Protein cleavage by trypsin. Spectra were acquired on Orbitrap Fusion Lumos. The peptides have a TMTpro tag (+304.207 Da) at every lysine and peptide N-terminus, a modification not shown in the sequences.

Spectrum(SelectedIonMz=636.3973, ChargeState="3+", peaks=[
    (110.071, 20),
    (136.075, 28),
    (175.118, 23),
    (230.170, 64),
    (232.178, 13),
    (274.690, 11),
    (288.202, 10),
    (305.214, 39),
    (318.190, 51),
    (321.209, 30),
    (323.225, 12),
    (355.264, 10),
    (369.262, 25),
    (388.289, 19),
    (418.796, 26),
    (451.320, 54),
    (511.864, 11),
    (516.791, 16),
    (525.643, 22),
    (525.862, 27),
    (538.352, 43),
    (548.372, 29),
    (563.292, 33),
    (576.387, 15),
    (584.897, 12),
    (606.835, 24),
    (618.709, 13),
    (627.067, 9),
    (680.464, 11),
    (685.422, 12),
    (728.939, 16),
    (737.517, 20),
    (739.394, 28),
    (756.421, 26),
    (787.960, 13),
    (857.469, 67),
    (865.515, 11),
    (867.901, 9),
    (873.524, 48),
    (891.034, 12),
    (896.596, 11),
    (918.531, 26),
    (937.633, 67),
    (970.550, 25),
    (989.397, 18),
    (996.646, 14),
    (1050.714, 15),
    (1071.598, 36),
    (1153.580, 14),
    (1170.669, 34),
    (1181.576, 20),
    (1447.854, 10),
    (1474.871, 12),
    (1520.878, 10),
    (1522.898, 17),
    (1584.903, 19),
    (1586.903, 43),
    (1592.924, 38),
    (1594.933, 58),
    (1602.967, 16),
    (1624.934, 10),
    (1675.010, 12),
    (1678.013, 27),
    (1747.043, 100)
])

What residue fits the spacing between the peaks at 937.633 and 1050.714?
The match is leucine or isoleucine (L/I): gap 113.081, residue mass 113.084.

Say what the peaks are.
451.320 (y1); 857.469 (y4); 970.550 (y5); 1071.598 (y6); 1170.669 (y7); 737.517 (b1); 369.262 (b1++); 418.796 (b2++); 937.633 (b3); 1050.714 (b4); 525.862 (b4++); 728.939 (b7++); 136.075 (immonium Y); 305.214 (tag ion)

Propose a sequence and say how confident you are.
KVTLENYK
Estimated probability: 95%
Next best: n/a

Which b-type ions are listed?
b1, b2, b3, b4 and b7.

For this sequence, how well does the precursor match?
A theoretical m/z of 636.3976 puts the error at -0.5 ppm.

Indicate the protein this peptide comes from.
Zinc finger protein 583 (Znf583, Q3V080), residues 33 to 40; the same sequence is also encoded elsewhere (other genes: 1).

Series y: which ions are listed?
y1, y4, y5, y6 and y7.